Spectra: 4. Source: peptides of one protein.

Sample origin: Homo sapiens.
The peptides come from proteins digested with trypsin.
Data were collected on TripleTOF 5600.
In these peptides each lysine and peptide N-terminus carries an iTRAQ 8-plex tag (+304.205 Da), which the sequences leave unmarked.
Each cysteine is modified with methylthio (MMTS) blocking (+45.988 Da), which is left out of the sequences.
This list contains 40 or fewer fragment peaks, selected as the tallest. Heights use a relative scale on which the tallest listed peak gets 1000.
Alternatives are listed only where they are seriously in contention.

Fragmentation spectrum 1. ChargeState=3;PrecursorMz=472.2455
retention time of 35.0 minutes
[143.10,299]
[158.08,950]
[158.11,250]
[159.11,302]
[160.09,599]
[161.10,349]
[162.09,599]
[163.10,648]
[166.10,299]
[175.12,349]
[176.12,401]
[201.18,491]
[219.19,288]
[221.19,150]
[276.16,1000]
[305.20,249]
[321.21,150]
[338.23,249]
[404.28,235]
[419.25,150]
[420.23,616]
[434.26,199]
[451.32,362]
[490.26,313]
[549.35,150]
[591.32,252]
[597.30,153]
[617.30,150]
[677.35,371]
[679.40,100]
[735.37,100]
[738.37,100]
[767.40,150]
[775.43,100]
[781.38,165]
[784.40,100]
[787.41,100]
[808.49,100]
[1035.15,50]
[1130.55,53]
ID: DQEFTVDTR
Posterior probability: 0.90
Peaks accounted for:
276.16,y2
420.23,b1
677.35,b3
175.12,y1
490.26,y4
738.37,y6

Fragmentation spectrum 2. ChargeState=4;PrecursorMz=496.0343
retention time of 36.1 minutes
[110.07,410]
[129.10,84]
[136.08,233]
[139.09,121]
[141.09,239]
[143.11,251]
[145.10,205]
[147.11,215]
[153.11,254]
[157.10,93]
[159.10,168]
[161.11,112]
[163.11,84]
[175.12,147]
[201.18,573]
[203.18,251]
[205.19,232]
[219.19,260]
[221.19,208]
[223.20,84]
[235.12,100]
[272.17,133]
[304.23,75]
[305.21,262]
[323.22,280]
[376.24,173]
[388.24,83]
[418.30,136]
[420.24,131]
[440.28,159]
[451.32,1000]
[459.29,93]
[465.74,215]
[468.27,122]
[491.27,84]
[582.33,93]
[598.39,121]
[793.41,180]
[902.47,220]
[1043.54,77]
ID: YGGPNHIVGSPFK
Posterior probability: 0.99
Peaks accounted for:
451.32,y1
110.07,H immonium
305.21,whole tag
136.08,Y immonium
465.74,b6 2+
793.41,b5
440.28,a1
468.27,b1
598.39,y2
582.33,b3
1043.54,b7

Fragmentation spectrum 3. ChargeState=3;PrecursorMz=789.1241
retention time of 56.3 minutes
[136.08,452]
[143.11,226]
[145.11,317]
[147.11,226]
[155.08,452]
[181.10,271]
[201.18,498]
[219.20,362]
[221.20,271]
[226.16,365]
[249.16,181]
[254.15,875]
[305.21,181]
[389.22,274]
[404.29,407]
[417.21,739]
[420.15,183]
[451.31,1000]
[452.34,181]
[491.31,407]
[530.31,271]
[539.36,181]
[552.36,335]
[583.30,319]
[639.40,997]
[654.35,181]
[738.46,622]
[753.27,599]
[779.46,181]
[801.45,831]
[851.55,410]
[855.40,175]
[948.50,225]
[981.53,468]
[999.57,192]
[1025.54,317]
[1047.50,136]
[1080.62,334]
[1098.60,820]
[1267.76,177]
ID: VSYFPTVPGVYIVSTK
Posterior probability: 0.99
Peaks accounted for:
451.31,y1
639.40,y3
801.45,b4
1098.60,b7
417.21,int PGVY
738.46,y4
981.53,y15 2+
136.08,Y immonium
155.08,int PG
851.55,y5
491.31,b2
552.36,y2
1080.62,b7-H2O
305.21,whole tag
1267.76,y9

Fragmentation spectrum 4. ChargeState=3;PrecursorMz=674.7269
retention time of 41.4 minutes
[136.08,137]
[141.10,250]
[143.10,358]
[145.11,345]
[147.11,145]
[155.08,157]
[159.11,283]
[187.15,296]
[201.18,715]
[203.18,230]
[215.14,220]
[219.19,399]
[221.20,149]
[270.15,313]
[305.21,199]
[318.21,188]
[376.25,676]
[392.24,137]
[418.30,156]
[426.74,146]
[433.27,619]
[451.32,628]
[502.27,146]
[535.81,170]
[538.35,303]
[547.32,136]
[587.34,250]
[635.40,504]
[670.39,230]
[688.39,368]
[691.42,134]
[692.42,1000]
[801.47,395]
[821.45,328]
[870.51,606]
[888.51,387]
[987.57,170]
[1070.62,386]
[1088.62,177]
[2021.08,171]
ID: AGPGTLSVTIEGPSK
Posterior probability: 0.99
Peaks accounted for:
692.42,y4
376.25,b1
451.32,y1
433.27,b2
870.51,b7-H2O
635.40,y3
801.47,b6
888.51,b7
1070.62,b9-H2O
688.39,b5
821.45,y5
538.35,y2
187.15,int TL-CO
587.34,b4
670.39,b5-H2O
215.14,int TL
305.21,whole tag
318.21,y3 2+
1088.62,b9
987.57,b8
155.08,int GP

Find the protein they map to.
Filamin-B (FLNB, O75369).